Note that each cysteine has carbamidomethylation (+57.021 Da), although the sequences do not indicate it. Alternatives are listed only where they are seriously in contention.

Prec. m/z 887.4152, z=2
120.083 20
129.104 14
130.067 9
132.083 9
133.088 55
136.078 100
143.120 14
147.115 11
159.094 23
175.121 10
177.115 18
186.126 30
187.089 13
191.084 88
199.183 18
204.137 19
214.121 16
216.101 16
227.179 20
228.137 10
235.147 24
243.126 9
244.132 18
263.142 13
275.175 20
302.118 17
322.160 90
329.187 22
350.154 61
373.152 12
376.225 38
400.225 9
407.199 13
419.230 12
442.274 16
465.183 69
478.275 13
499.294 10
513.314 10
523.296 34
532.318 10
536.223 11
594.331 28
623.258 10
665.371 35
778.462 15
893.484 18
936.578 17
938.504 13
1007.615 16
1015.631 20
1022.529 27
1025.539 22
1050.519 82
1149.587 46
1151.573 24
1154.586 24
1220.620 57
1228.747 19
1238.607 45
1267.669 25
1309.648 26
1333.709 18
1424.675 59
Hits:
- YWDASEEDIAAFTAGK	confident
Formula: C80H112N18O28
Precursor error: +14.9 ppm
Explained intensity: 50%
Cleavages seen: 14 of 15
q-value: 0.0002
Precursor neutral mass: 1772.816 Da
Stretches of unproven order: Y1-W2
Fragment matches:
120.083 20 immonium F
129.104 14 y1-H2O
130.067 9 ?
132.083 9 ?
133.088 55 ?
136.078 100 immonium Y
143.120 14 ?
147.115 11 y1
159.094 23 immonium W
175.121 10 ?
177.115 18 ?
186.126 30 y2-H2O
187.089 13 ?
191.084 88 ?
199.183 18 ?
204.137 19 y2
214.121 16 ?
216.101 16 ?
227.179 20 ?
228.137 10 ?
235.147 24 ?
243.126 9 ?
244.132 18 ?
263.142 13 ?
275.175 20 y3
302.118 17 internal-WD
322.160 90 a2
329.187 22 ?
350.154 61 b2
373.152 12 ?
376.225 38 y4
400.225 9 ?
407.199 13 ?
419.230 12 ?
442.274 16 ?
465.183 69 b3
478.275 13 ?
499.294 10 ?
513.314 10 ?
523.296 34 y5
532.318 10 ?
536.223 11 b4
594.331 28 y6
623.258 10 b5
665.371 35 y7
778.462 15 y8
893.484 18 y9
936.578 17 ?
938.504 13 ?
1007.615 16 ?
1015.631 20 ?
1022.529 27 y10
1025.539 22 ?
1050.519 82 ?
1149.587 46 ?
1151.573 24 y11
1154.586 24 ?
1220.620 57 ?
1228.747 19 ?
1238.607 45 y12
1267.669 25 ?
1309.648 26 y13
1333.709 18 ?
1424.675 59 y14
Probable second peptide in the scan: VYSGVLESGSYVLNASK (2+), giving b2 263.142, b4 407.199, y4 419.230, y5 532.318, y9 938.504, y10 1025.539, y11 1154.586, y12 1267.669

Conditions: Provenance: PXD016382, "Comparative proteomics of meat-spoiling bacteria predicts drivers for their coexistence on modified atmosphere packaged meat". Experimental condition: material: bacterial cells; medium: meat simulation medium; time: exponential growth phase. The digestion used trypsin. Setup: Q Exactive HF-X, HCD.